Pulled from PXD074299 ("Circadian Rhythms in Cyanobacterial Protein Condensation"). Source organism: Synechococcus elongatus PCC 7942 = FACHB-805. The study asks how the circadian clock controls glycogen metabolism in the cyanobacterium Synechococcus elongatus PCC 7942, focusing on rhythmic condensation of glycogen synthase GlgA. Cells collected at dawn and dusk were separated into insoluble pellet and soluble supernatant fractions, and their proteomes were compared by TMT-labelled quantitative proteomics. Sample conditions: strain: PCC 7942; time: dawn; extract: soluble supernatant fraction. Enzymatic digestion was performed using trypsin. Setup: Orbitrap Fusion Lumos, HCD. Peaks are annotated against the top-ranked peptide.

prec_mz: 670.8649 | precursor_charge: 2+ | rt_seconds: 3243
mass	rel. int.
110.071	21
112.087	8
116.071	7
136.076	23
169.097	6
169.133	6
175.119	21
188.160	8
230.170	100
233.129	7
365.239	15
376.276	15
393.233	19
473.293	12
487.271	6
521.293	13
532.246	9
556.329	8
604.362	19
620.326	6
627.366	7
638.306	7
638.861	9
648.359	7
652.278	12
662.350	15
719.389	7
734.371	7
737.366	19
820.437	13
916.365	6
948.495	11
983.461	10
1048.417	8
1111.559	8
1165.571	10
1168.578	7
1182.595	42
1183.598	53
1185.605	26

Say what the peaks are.
136.076: imm. Y
230.170: tag ion
365.239: a1
376.276: y1
393.233: b1
473.293: y2-NH3
521.293: b2
604.362: y3
662.350: precursor-NH3^2
719.389: y4
737.366: b4
820.437: y5
948.495: y6

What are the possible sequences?
[+229.1629]-YQTDNNK[+229.1629] (confidence 99%)

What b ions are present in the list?
b1, b2 and b4.